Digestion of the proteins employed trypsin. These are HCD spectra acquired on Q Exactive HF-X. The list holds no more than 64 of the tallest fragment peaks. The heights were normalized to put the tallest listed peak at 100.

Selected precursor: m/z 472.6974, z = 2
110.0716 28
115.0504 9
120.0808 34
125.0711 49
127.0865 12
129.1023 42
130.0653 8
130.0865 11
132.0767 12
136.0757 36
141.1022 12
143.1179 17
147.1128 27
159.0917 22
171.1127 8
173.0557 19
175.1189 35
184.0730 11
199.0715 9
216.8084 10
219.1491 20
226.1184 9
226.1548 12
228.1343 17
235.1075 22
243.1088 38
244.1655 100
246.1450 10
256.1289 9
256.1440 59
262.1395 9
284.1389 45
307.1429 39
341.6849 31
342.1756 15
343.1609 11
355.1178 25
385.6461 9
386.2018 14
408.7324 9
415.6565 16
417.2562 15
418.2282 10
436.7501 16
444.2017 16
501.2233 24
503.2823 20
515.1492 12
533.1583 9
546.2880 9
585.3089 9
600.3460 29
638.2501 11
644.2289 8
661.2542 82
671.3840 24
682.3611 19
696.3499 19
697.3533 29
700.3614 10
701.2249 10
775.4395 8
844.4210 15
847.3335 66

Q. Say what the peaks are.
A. 661.2542 = y5; 847.3335 = y6; 256.1440 = a2; 284.1389 = b2; 129.1023 = y1-H2O; 307.1429 = y2; 110.0716 = imm. H; 147.1128 = y1; 355.1178 = internal-C[+57.0215]GH; 501.2233 = y4; 159.0917 = imm. W; 415.6565 = y6-NH3^2; 444.2017 = y3; 515.1492 = internal-C[+57.0215]GHC[+57.0215]; 130.0865 = y1-NH3; 638.2501 = b5; 644.2289 = y5-NH3

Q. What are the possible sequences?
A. PWC[+57.0215]GHC[+57.0215]K
Estimated confidence: 0.99